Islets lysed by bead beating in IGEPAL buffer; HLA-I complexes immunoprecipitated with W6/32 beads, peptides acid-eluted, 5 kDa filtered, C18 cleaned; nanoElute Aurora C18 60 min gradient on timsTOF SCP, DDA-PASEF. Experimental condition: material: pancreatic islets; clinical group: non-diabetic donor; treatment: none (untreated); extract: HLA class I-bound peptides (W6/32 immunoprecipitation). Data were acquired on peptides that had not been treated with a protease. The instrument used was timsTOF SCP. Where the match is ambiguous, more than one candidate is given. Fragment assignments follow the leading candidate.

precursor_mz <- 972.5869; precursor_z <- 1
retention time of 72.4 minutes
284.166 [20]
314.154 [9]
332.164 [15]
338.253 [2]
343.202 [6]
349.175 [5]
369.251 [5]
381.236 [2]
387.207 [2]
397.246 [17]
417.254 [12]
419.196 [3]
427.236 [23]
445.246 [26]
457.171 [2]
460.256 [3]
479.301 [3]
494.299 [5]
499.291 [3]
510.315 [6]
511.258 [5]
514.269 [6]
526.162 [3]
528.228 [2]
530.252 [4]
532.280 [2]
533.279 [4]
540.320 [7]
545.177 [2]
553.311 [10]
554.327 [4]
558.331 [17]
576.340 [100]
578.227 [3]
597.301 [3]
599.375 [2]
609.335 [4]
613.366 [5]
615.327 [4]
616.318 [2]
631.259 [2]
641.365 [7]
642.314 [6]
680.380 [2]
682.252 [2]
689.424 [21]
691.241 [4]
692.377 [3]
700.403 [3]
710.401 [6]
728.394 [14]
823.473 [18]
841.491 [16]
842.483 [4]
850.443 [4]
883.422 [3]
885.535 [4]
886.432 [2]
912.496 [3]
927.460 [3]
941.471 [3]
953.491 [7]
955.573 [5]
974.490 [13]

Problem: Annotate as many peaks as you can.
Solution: 479.301 (y4), 576.340 (y5 +P), 689.424 (y6 +L), 885.535 (y8 +PV), 284.166 (b3 +SPV), 397.246 (b4 +L), 494.299 (b5 +P), 641.365 (b6 +F), 728.394 (b7 +S), 841.491 (b8 +I), 558.331 (y5-H2O), 710.401 (b7-H2O), 823.473 (b8-H2O), 369.251 (a4), 613.366 (a6), 700.403 (a7), 955.573 (prec-NH3), 314.154 (int PFS-H2O), 332.164 (int PFS), 445.246 (int LPFS), 554.327 (int PVLPF), 842.483 (b8 13C)

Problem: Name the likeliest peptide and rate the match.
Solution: SPVLPFSII
Certainty: 0.99

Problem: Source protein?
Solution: Tetratricopeptide repeat protein 7A (TTC7A, Q9ULT0), residues 846 to 854.

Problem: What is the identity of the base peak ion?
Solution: The identity of the m/z 576.340 peak is y5: the last 5 residues (PFSII), charge 1+.

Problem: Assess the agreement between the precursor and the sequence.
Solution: The mass error is +10.7 ppm, as the calculated m/z is 972.5764.

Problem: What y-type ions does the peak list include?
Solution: y4, y5, y6 and y8.